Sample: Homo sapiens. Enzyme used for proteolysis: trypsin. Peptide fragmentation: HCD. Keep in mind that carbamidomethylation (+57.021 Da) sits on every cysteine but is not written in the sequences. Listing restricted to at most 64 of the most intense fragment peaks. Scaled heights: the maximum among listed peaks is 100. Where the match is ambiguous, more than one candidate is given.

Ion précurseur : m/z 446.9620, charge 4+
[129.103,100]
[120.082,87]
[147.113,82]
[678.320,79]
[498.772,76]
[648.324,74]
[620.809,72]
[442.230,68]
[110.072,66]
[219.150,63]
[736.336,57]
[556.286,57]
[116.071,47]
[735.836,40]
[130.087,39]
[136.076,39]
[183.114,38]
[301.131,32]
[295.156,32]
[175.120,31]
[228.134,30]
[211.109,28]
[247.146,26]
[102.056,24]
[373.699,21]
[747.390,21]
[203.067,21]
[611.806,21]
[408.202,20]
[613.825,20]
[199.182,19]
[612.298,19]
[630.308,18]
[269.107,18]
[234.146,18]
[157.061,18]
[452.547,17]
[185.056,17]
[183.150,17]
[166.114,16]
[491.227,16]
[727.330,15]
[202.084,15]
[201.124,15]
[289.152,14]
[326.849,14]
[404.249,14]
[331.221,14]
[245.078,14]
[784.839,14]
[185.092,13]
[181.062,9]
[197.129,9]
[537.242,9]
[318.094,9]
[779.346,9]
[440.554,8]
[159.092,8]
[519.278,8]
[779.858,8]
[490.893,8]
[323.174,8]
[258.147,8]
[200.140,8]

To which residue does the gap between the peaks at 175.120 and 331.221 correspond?
The gap amounts to 156.101; the matching residue is arginine (R) at residue mass 156.101.

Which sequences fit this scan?
LNSN(+0.98)DEDIHTANERR
Conf.: 99%

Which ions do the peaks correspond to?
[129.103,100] [?]
[120.082,87] [?]
[147.113,82] [?]
[678.320,79] [y11 2+]
[498.772,76] [y8 2+]
[648.324,74] [?]
[620.809,72] [y10 2+]
[442.230,68] [y7 2+]
[110.072,66] [imm H]
[219.150,63] [?]
[736.336,57] [y12 2+ isotope]
[556.286,57] [y9 2+]
[116.071,47] [?]
[735.836,40] [y12 2+]
[130.087,39] [?]
[136.076,39] [?]
[183.114,38] [?]
[301.131,32] [?]
[295.156,32] [y7 3+]
[175.120,31] [y1]
[228.134,30] [b2]
[211.109,28] [b2-NH3]
[247.146,26] [?]
[102.056,24] [imm E]
[373.699,21] [y6 2+]
[747.390,21] [?]
[203.067,21] [?]
[611.806,21] [y10-H2O 2+]
[408.202,20] [?]
[613.825,20] [?]
[199.182,19] [?]
[612.298,19] [y10-NH3 2+]
[630.308,18] [?]
[269.107,18] [?]
[234.146,18] [?]
[157.061,18] [?]
[452.547,17] [y11 3+]
[185.056,17] [?]
[183.150,17] [?]
[166.114,16] [y2 2+]
[491.227,16] [?]
[727.330,15] [?]
[202.084,15] [?]
[201.124,15] [?]
[289.152,14] [?]
[326.849,14] [?]
[404.249,14] [?]
[331.221,14] [y2]
[245.078,14] [?]
[784.839,14] [?]
[185.092,13] [?]
[181.062,9] [?]
[197.129,9] [?]
[537.242,9] [?]
[318.094,9] [SN(+0.98)D internal]
[779.346,9] [y13 2+]
[440.554,8] [?]
[159.092,8] [?]
[519.278,8] [?]
[779.858,8] [?]
[490.893,8] [y12 3+]
[323.174,8] [y5 2+]
[258.147,8] [?]
[200.140,8] [a2]

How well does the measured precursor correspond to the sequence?
The theoretical m/z is 446.9594, which gives an error of +5.8 ppm.

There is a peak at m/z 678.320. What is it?
Assignment for m/z 678.320: y11 2+, i.e. the last 11 residues (DEDIHTANERR), charge 2+.

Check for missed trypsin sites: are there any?
Number missed: 1, directly after R14.

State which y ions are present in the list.
y1, y2, y5, y6, y7, y8, y9, y10, y11, y12 and y13.